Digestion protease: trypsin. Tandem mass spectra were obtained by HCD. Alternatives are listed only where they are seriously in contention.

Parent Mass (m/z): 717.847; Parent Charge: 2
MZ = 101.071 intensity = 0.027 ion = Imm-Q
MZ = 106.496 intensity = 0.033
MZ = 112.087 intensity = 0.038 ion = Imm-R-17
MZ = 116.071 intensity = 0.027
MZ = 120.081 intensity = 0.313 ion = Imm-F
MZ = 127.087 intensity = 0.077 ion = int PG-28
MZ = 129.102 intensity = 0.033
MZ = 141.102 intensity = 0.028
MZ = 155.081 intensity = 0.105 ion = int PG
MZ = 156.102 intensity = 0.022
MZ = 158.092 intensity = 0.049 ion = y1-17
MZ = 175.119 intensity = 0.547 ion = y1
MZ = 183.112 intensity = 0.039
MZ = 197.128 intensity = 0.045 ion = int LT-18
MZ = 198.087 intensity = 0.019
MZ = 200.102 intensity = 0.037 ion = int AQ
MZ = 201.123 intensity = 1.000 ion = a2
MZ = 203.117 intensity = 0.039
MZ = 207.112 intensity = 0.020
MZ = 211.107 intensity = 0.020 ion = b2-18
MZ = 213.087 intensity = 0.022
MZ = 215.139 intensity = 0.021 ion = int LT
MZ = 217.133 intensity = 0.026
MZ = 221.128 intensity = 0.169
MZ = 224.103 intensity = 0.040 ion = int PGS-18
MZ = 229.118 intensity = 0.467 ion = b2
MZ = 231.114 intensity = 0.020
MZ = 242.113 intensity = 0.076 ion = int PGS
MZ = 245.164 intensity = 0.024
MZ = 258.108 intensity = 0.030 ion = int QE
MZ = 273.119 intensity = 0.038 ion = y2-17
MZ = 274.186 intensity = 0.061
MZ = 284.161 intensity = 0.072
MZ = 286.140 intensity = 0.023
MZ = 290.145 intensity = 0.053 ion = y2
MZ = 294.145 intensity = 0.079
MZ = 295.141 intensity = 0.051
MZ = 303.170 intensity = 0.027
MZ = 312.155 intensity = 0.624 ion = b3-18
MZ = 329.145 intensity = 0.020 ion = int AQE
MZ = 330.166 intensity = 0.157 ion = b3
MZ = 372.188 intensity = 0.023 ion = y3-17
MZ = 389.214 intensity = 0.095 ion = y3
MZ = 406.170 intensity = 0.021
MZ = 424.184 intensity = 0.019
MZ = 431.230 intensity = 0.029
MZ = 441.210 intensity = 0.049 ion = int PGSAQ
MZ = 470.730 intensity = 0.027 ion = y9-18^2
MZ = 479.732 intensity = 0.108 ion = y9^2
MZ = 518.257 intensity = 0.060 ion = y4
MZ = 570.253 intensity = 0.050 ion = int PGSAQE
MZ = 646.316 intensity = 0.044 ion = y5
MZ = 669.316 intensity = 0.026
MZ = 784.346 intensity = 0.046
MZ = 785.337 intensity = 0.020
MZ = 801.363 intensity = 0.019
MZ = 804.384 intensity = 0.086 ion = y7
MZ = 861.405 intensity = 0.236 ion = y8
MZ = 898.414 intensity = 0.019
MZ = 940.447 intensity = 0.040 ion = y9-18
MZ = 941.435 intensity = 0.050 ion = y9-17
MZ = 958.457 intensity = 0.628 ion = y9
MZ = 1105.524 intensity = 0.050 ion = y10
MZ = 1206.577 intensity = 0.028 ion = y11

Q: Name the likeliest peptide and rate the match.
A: DLTFPGSAQEVDR
Assignment confidence: 99%

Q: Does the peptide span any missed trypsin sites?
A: It has none.

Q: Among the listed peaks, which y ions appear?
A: y1, y2, y3, y4, y5, y7, y8, y9, y10 and y11.